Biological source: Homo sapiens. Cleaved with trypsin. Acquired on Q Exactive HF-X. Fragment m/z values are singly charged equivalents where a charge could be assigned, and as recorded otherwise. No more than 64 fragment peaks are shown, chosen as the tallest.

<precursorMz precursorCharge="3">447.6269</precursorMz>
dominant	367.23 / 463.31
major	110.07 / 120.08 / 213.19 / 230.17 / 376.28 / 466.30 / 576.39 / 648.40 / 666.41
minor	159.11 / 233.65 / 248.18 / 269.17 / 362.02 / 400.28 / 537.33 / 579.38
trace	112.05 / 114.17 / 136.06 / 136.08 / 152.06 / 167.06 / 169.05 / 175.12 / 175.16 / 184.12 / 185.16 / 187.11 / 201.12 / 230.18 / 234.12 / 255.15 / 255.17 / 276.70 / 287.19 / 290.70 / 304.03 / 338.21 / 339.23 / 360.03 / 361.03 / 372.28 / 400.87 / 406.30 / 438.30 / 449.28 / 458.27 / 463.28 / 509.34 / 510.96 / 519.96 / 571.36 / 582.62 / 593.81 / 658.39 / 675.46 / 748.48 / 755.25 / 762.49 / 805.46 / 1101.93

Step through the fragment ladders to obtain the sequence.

The precursor ion (m/z 447.6269, charge 3+) has a neutral mass of 1339.859 Da.

y series, C-terminal end first, starting from the mass of water plus a proton (19.018):
y1 376.28: +357.26 = K(+229.16)
y2 463.31: +87.03 = S
y3 576.39: +113.08 = L/I
y4 675.46: +99.07 = V
y5 762.49: +87.03 = S
MH+ exceeds the last y ion by 578.38, corresponding to an unresolved gap

The b series is read from the N-terminus and starts from a proton (1.007):
b1 367.23: +366.22 = H with the terminal +229.16
b2 466.30: +99.07 = V
b3 579.38: +113.08 = L/I
b4 666.41: +87.03 = S

The assignment is (tmt)-HVLSVLSK(tmt), and calculation gives its mass as 1339.859 Da. The ladders do not distinguish L from I.

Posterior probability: 99%
Assignments: 376.28 y1 +K(tmt) | 463.31 y2 +S | 576.39 y3 +L | 675.46 y4 +V | 762.49 y5 +S | 367.23 b1 +(tmt)-H | 184.12 b1++ | 466.30 b2 +V | 233.65 b2++ | 579.38 b3 +L | 666.41 b4 +S | 648.40 b4-H2O | 339.23 a1 | 438.30 a2 | 159.11 int. SV-CO | 187.11 int. SV | 201.12 int. LS | 110.07 immonium H | 230.17 intact tag